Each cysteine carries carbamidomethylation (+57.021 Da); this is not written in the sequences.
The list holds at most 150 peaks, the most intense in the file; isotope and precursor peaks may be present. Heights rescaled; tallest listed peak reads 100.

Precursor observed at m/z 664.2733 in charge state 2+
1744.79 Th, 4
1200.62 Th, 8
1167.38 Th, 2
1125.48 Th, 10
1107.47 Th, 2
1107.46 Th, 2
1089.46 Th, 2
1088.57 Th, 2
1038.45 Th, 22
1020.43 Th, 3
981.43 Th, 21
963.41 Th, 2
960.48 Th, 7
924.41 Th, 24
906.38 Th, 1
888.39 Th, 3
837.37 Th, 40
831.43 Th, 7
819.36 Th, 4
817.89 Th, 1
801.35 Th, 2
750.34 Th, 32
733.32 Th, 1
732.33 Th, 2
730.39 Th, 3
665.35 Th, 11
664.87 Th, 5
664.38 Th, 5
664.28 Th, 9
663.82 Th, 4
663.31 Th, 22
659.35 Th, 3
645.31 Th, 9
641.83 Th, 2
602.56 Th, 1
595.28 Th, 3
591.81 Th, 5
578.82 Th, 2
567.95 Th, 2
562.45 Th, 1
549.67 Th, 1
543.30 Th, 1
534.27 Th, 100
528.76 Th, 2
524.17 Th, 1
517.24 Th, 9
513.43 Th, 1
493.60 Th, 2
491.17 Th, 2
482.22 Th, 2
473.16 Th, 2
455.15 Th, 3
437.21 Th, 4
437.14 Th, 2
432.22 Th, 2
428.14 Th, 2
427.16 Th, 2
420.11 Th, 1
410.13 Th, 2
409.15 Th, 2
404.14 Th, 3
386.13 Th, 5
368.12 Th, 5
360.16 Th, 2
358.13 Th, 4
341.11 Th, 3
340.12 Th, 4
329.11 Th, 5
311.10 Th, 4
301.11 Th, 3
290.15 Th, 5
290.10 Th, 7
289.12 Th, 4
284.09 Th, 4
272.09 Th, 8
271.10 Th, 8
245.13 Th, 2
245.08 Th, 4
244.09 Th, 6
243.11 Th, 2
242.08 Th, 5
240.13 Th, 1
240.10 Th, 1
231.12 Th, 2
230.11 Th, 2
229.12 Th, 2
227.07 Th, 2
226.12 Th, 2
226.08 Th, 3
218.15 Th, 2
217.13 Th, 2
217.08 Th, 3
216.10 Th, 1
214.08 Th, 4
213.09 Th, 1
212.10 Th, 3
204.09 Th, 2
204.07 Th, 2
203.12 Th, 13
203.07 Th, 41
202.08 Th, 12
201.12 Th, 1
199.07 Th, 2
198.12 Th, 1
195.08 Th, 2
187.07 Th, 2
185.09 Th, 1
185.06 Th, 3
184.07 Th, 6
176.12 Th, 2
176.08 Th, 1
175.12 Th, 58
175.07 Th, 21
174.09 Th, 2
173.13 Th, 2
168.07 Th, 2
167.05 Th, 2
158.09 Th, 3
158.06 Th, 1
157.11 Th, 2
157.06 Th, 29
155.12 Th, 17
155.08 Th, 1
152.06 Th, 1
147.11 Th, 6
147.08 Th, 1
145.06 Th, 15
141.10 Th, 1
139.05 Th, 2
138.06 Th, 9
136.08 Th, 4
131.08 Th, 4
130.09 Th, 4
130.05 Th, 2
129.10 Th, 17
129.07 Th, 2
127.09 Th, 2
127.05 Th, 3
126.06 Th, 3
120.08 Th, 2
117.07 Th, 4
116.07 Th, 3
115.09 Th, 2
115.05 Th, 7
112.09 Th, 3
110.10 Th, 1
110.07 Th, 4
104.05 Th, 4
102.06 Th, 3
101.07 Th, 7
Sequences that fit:
#1 SDSGGSSSEPFDR, 99%
PTMs: none | Calculated monoisotopic mass: 1326.5324 Da | Mass error: -0.3 ppm | Explained intensity: 57% | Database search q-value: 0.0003 | Protein match: Protein PRRC2A (PRRC2A, P48634) | Location: 759-771 | Organism: Homo sapiens | Measured neutral mass: 1326.532 Da
Matched peaks: 534.27: y_4, 175.12: y_1, 203.07: b_2, 837.37: y_7, 750.34: y_6, 924.41: y_8, 1038.45: y_10, 175.07: a_2, 981.43: y_9, 145.06: SG internal, 202.08: SGG internal, 1125.48: y_11, 517.24: y_4-17, 272.09: b_3-18, 290.10: b_3, 115.05: GG internal, 184.07: SGG-18 internal, 290.15: y_2, 386.13: b_5-18, 329.11: b_4-18, 289.12: SGGS internal, 437.21: y_3, 117.07: SG-28 internal, 819.36: y_7-18, 185.06: b_2-18, 404.14: b_5, 102.06: Imm-E, 217.08: SE internal, 112.09: Imm-R-17, 158.09: y_1-17, 1020.43: y_10-18, 127.05: SG-18 internal, 360.16: PFD internal, 176.12: y_1 isotope, 963.41: y_9-18, 120.08: Imm-F, 473.16: b_6-18, 204.07: b_2 isotope, 199.07: SE-18 internal, 1107.47: y_11-18, 217.13: PF-28 internal, 245.13: PF internal, 157.11: y_1-18, 491.17: b_6, 482.22: y_9-18(2+), 732.33: y_6-18, 176.08: a_2 isotope, 733.32: y_6-17

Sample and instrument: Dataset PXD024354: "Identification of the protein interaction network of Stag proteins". Organism of origin: Homo sapiens. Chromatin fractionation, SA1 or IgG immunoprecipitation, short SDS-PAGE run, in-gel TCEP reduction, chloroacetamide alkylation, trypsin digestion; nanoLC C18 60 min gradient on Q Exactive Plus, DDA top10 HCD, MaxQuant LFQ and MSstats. Conditions of this sample: strain: HCT116 RAD21-mAID-mClover OsTIR1; material: chromatin-bound protein immunoprecipitate. Digestion was done with trypsin. Processing: isotope clusters collapsed and converted to charge 1; other peaks left as measured.